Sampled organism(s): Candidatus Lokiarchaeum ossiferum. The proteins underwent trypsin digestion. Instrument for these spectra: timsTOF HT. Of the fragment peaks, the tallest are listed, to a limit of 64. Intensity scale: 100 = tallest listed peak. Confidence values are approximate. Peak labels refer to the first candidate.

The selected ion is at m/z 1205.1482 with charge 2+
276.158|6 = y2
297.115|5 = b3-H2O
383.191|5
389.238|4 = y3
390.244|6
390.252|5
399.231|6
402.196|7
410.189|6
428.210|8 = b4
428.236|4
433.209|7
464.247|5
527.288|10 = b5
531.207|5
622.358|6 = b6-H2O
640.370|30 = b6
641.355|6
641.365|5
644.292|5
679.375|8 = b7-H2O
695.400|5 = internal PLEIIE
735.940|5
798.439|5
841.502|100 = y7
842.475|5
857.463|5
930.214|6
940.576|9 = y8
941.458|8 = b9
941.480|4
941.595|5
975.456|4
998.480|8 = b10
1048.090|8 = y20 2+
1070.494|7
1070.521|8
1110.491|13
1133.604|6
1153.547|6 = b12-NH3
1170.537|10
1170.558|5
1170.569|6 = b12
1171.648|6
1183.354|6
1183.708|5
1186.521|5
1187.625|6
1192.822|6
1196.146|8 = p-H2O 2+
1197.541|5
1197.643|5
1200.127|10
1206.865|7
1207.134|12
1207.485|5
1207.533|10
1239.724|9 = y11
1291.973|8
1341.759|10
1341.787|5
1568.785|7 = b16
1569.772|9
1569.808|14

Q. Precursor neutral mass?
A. By the relation M = (m/z − 1.00728) × 2, M is 2408.282 Da.

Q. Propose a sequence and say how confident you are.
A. EGQIVLGEDGATGELVPLEIIEK (prob. 99%)

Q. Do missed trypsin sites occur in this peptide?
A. No missed sites.

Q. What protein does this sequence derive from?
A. DUF11 domain-containing protein (NEF87_004105, A0ABY6HWE5), residues 138 to 160.